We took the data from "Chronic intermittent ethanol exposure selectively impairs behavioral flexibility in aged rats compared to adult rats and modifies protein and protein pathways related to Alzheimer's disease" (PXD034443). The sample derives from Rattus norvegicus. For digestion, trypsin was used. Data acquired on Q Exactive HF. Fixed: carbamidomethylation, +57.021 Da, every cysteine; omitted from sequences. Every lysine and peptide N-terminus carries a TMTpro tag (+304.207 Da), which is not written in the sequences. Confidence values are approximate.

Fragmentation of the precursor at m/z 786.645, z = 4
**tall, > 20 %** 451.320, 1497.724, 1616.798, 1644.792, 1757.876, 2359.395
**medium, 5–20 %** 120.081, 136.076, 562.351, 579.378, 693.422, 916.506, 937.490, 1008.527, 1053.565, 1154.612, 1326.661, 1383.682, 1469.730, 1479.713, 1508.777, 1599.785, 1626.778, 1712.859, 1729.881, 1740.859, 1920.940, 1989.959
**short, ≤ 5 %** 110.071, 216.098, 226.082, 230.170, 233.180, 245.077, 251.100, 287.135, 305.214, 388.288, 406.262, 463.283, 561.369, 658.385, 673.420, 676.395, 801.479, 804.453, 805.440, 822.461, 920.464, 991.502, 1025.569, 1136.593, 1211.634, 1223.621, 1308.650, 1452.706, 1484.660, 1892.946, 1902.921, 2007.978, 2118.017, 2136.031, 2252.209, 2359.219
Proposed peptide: TGPIQDHTGDGNFIYSQADENQK
Confidence in the match: 99%
Calculated mass: 3142.5453 Da
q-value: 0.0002
Taxon: Rattus norvegicus
Order taken from the database: P3-I4
Ion assignments: y1 at 451.320, y2 at 579.378, y3 at 693.422, y4 at 822.461, y5 at 937.490, y6 at 1008.527, y7 at 1136.593, y8 at 1223.621, y15 at 1989.959, b1 at 406.262, b2 at 463.283, b4 at 673.420, b5 at 801.479, b6 at 916.506, b7 at 1053.565, b8 at 1154.612, b9 at 1211.634, b10 at 1326.661, b11 at 1383.682, b12 at 1497.724, b13 at 1644.792, b14 at 1757.876, b15 at 1920.940, b16 at 2007.978, b17 at 2136.031, y2-H2O at 561.369, y2-NH3 at 562.351, y3-NH3 at 676.395, y4-H2O at 804.453, y4-NH3 at 805.440, y5-NH3 at 920.464, y6-NH3 at 991.502, b10-H2O at 1308.650, b12-H2O at 1479.713, b13-H2O at 1626.778, b14-NH3 at 1740.859, b15-H2O at 1902.921, b17-H2O at 2118.017, a7 at 1025.569, a12 at 1469.730, a13 at 1616.798, a14 at 1729.881, a15 at 1892.946, internal SQ at 216.098, internal DE at 245.077, internal YS at 251.100, internal SQA at 287.135, Imm-H at 110.071, Imm-F at 120.081, Imm-Y at 136.076, whole tag at 305.214